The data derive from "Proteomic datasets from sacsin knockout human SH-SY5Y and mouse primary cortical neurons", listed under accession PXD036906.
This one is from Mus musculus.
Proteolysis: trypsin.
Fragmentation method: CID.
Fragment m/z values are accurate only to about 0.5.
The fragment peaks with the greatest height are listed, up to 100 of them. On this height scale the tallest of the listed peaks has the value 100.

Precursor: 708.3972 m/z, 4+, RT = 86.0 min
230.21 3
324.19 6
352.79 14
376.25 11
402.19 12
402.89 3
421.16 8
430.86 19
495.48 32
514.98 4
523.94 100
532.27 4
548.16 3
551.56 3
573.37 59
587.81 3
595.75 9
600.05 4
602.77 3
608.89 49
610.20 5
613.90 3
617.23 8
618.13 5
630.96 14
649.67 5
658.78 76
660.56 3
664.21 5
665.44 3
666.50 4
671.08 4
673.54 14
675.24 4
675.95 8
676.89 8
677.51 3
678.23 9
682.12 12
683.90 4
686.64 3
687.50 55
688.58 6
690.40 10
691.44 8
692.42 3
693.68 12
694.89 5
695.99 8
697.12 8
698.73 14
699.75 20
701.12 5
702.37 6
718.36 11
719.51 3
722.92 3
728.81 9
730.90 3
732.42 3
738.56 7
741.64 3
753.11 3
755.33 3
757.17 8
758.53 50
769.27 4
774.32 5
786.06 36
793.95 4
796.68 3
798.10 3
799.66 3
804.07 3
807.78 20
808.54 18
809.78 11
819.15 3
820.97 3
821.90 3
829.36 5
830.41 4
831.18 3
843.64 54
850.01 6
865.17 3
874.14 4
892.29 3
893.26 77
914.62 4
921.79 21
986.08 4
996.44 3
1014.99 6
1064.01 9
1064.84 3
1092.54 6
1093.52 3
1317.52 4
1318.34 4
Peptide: LPPLPVTPGMEGAGVVVAVGEGVGDRK[TMT6plex]
How sure: firm, 99%
Molecular formula: C123[13C]4H213N32[15N]O37S; Calculated monoisotopic mass: 2829.5625 Da; Intensity explained: 54%; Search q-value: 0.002; Protein's organism: Mus musculus
Assigned peaks: 523.94 y8(2+), 893.26 b19(2+), 573.37 y9(2+), 843.64 b18(2+), 758.53 b16(2+), 608.89 y10(2+), 786.06 y14(2+), 495.48 y7(2+), 921.79 b20(2+), 807.78 b17(2+), 430.86 y6(2+), 352.79 y4(2+), 630.96 b13(2+), 402.19 y5(2+), 718.36 b7, 376.25 y1, 690.40 a7, 1064.01 b23(2+), 421.16 b4, 850.01 y16(2+), 914.62 y17(2+), 532.27 y2, 719.51 b7 13C